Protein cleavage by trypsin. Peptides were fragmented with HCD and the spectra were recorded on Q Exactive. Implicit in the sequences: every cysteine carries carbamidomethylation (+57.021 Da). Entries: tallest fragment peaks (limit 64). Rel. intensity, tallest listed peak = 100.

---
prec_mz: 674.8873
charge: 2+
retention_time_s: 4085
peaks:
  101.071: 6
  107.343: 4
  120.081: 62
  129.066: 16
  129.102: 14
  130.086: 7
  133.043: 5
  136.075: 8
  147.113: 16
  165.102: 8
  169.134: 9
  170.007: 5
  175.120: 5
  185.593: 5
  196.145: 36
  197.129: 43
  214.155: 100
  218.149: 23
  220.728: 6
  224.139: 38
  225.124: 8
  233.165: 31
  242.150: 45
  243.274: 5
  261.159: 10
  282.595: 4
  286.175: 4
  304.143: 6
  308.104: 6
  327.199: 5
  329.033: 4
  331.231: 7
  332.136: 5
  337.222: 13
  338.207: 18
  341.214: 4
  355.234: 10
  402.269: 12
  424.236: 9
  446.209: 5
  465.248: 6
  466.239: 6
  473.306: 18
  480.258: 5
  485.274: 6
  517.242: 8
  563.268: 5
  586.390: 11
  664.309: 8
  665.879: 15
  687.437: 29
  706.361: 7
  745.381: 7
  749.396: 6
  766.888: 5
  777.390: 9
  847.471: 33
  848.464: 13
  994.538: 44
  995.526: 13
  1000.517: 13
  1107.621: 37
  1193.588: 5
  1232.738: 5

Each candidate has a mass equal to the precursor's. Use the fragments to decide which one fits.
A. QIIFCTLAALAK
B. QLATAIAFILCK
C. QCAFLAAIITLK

QIIFCTLAALAK, option A.

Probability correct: 99%
Fragment matches:
101.071 a1
120.081 immonium F
129.102 y1-H2O
130.086 y1-NH3
133.043 immonium C(cam)
147.113 y1
214.155 a2
218.149 y2
224.139 b2-H2O
225.124 b2-NH3
233.165 int(IF-CO)
242.150 b2
261.159 int(IF)
286.175 int(TLA)
308.104 int(FC)
327.199 int(AALA)
331.231 y3
337.222 b3-H2O
338.207 b3-NH3
355.234 b3
402.269 y4
424.236 y8++
446.209 int(CTLA)
473.306 y5
485.274 b4-NH3
586.390 y6
665.879 prec-H2O++
687.437 y7
847.471 y8
994.538 y9
1000.517 b9-H2O
1107.621 y10